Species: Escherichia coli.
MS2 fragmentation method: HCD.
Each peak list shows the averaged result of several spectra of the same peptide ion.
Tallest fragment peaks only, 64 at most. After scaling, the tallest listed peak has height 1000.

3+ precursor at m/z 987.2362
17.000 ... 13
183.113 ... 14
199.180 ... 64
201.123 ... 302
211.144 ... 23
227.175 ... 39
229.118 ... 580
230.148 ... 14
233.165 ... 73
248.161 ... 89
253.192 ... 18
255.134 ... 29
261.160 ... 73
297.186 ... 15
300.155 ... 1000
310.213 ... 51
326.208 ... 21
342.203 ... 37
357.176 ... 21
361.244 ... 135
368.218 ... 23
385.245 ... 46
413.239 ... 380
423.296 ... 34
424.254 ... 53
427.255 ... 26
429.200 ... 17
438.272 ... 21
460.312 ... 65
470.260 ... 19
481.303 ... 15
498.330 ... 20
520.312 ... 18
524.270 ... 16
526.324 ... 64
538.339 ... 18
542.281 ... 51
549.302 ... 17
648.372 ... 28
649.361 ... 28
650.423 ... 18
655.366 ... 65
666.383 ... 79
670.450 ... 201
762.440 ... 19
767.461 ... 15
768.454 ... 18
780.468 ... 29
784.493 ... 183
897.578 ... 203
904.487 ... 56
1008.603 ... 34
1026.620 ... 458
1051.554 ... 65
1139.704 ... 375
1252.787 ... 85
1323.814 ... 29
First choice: IFM[Oxidation]GLATIFLERDLALIEINPLVITK
Posterior probability: 0.90
Chemical formula: C139H231N31O37S
Calculated mass: 2958.6868 Da
Matched intensity: 66%
Backbone bonds with an ion: 11 of 25
Species: Escherichia coli
Order not shown by the fragments: I1-F2, M3-L14, P21-L22, T25-K26
Fragment ions: 300.155 -> int(DLA), 1026.620 -> y9, 413.239 -> int(DLAL), 1139.704 -> y10, 897.578 -> y8, 670.450 -> y6, 784.493 -> y7, 361.244 -> y3, 248.161 -> y2, 1252.787 -> y11, 261.160 -> b2, 233.165 -> a2, 460.312 -> y4, 424.254 -> int(NPLV), 310.213 -> int(PLV), 1008.603 -> y9-18, 423.296 -> int(PLVI), 1323.814 -> y12, 427.255 -> int(ALIE), 357.176 -> int(EIN), 438.272 -> int(INPL), 470.260 -> int(IEIN), 767.461 -> y7-17, 230.148 -> y2-18